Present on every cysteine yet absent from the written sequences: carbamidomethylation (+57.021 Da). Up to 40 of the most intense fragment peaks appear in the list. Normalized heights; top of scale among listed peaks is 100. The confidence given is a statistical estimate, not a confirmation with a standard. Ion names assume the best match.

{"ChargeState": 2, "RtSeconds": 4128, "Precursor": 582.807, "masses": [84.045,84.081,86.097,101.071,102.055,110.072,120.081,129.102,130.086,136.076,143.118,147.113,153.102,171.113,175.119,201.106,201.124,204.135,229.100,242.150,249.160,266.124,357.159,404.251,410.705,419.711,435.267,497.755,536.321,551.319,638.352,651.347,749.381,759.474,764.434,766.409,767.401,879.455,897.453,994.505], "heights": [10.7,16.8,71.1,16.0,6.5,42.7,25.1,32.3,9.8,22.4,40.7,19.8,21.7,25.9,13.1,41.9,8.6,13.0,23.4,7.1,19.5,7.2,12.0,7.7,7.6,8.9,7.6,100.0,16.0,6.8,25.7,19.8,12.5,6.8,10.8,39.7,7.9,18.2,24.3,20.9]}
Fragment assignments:
  147.113 y1
  204.135 y2
  404.251 y4
  551.319 y5
  638.352 y6
  766.409 y7
  897.453 y8
  994.505 y9
  497.755 y9^2
  171.113 b2
  129.102 y1-H2O
  130.086 y1-NH3
  749.381 y7-NH3
  153.102 b2-H2O
  143.118 a2
  201.106 internal PM-CO
  201.124 internal SL
  229.100 internal PM
  357.159 internal PMQ
  84.045 imm Q-NH3
  84.081 imm K-NH3
  86.097 imm L/I
  101.071 imm Q
  120.081 imm F
Best hit: VAPMQSFSLGK, 99%
Modified residues: none

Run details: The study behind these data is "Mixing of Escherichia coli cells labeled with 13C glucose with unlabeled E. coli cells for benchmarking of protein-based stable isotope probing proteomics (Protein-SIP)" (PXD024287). Material from Escherichia coli was analysed. SDT lysis at 95 °C, FASP tryptic digestion; 400 ng peptides on a C18 precolumn and 50 cm PepMap C18 EASY-Spray column, 140 min gradient, Q Exactive Plus, MS1 resolution 70,000. Recorded for this sample: strain: K-12; material: cell pellet; medium: M9 minimal medium with glucose. The proteins underwent trypsin digestion. Acquired on Q Exactive Plus with HCD.